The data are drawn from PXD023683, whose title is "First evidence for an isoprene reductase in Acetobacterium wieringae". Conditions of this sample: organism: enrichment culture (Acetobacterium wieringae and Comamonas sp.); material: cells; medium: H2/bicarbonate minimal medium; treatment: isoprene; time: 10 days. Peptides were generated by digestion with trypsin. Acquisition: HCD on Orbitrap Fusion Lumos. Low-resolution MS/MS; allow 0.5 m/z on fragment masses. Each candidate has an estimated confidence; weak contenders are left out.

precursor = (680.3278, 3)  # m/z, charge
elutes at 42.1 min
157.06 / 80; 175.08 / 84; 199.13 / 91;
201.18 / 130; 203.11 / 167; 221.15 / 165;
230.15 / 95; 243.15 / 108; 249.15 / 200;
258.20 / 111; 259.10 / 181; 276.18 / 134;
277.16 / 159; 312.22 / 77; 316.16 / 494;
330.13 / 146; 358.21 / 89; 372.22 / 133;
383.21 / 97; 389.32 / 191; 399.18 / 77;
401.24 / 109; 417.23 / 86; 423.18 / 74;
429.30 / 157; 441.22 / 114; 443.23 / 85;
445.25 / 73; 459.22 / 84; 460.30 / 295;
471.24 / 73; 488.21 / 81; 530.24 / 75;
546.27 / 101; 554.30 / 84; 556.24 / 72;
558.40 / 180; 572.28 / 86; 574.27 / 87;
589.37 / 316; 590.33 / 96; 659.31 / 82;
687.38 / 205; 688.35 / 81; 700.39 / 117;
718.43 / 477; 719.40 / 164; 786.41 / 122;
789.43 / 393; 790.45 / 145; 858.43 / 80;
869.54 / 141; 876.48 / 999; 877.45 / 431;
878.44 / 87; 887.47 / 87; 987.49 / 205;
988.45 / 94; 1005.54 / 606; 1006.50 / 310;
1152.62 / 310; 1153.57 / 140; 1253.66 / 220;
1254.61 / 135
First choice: SDLIEEVTFESAEEALEK [secure]
Modified residues: none
Theoretical neutral mass: 2037.9630 Da
Error: -0.7 ppm
Backbone bonds with an ion: 15 of 17
Marked peaks: 876.48 y8, 1005.54 y9, 316.16 b3, 718.43 y6, 877.45 y8 isotope, 789.43 y7, 589.37 y5, 1006.50 y9 isotope, 1152.62 y10, 460.30 y4, 1253.66 y11, 687.38 b6, 987.49 y9-H2O, 389.32 y3, 558.40 b5, 203.11 b2, 719.40 y6 isotope, 429.30 b4, 869.54 b8-H2O, 1153.57 y10 isotope, 1254.61 y11 isotope, 276.18 y2, 372.22 y3-NH3, 786.41 b7, 700.39 y6-H2O, 258.20 y2-H2O, 590.33 y5 isotope, 988.45 y9-H2O isotope, 887.47 b8, 175.08 a2, 688.35 b6 isotope, 858.43 y8-H2O, 530.24 a5